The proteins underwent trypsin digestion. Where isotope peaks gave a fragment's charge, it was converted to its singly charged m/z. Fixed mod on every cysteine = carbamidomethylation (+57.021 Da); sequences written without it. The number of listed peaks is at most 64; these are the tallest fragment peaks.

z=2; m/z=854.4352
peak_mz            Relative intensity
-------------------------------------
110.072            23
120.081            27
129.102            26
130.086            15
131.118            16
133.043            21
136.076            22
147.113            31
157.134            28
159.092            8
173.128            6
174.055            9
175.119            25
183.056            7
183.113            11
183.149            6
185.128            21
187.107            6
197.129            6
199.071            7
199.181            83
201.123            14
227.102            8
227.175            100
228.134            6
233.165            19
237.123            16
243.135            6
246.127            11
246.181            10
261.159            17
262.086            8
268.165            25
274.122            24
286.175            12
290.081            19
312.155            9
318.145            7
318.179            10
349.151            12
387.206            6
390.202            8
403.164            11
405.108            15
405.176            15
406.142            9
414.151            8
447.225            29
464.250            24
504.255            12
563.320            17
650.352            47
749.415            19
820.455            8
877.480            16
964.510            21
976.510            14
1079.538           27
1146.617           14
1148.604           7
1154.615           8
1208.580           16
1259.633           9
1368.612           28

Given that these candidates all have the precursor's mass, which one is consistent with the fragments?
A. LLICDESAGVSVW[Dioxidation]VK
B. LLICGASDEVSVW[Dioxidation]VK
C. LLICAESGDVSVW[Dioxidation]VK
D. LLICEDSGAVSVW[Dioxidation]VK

D - LLICEDSGAVSVW[Dioxidation]VK. b and y ion matches: 11 for A, 9 for B, 9 for C and 13 for D.

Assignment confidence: 0.90
Peak labels:
mz,ion
227.175,b2+
199.181,a2+
650.352,y5+
147.113,y1+
447.225,y3-NH3+
1368.612,y12+
1079.538,y10+
129.102,y1-H2O+
268.165,int. VSV-H2O
274.122,int. IC
464.250,y3+
964.510,y9+
133.043,imm. C(cam)
749.415,y6+
290.081,int. CE
563.320,y4+
1208.580,y11+
877.480,y8+
130.086,y1-NH3+
405.176,int. SVW[Dioxidation]
405.108,int. CED
286.175,int. VSV
246.127,int. IC-CO
403.164,int. ICE
246.181,y2+
820.455,y7+
262.086,int. CE-CO
159.092,imm. W
318.145,int. VW[Dioxidation]
187.107,int. VS
387.206,int. LIC
228.134,int. GAV